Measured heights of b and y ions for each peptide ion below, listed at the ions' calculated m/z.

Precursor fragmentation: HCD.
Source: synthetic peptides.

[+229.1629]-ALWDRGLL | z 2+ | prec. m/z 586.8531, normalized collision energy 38
132.102	31	y1+
245.186	21	y2+
301.207	60	b1+
302.207	9	y3+
414.291	72	b2+
436.253	83	b5++
436.753	32	y7++
458.309	100	y4+
464.764	26	b6++
521.306	25	b7++
573.336	14	y5+
600.371	33	b3+
715.398	94	b4+
759.415	37	y6+
872.499	49	y7+

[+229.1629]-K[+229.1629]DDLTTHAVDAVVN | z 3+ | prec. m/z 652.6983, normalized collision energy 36
133.061	47	y1+
232.129	29	y2+
351.731	12	b2++
409.245	41	b3++
516.310	18	b5++
566.834	100	b6++
635.364	82	b7++
670.882	65	b8++
720.417	18	b9++
777.930	82	b10++
813.449	35	b11++
817.482	6	b3+

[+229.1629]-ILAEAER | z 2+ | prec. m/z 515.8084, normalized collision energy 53
175.119	100	y1+
288.143	1	y5++
304.162	7	y2+
343.254	69	b1+
375.199	22	y3+
456.338	57	b2+
504.241	2	y4+
527.375	36	b3+
575.278	5	y5+
656.418	18	b4+
688.362	4	y6+
727.455	1	b5+

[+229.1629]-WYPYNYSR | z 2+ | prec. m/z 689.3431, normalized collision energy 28
175.119	59	y1+
262.151	7	y2+
400.190	2	y6++
416.250	100	b1+
425.214	6	y3+
539.257	5	y4+
579.313	100	b2+
676.366	4	b3+
702.321	6	y5+
799.373	80	y6+
839.429	18	b4+
953.472	29	b5+
962.437	52	y7+
1116.535	9	b6+
1203.567	13	b7+

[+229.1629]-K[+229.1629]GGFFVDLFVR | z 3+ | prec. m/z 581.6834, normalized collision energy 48
175.119	74	y1+
274.187	9	y2+
294.218	4	b1++
322.728	3	b2++
351.239	15	b3++
421.256	8	y3+
424.773	30	b4++
498.308	37	b5++
534.340	67	y4+
547.842	11	b6++
587.428	3	b1+
605.355	100	b7++
649.367	7	y5+
661.897	2	b8++
701.471	2	b3+
748.435	5	y6+
848.539	3	b4+
895.504	3	y7+
995.608	2	b5+
1099.594	1	y9+
1156.615	4	y10+
1209.703	4	b7+

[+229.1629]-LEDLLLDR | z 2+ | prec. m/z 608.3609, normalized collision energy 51
175.119	68	y1+
290.146	5	y2+
343.254	11	b1+
403.230	4	y3+
472.297	13	b2+
516.314	3	y4+
587.324	100	b3+
629.398	14	y5+
700.408	14	b4+
744.425	2	y6+
813.492	2	b5+
873.468	1	y7+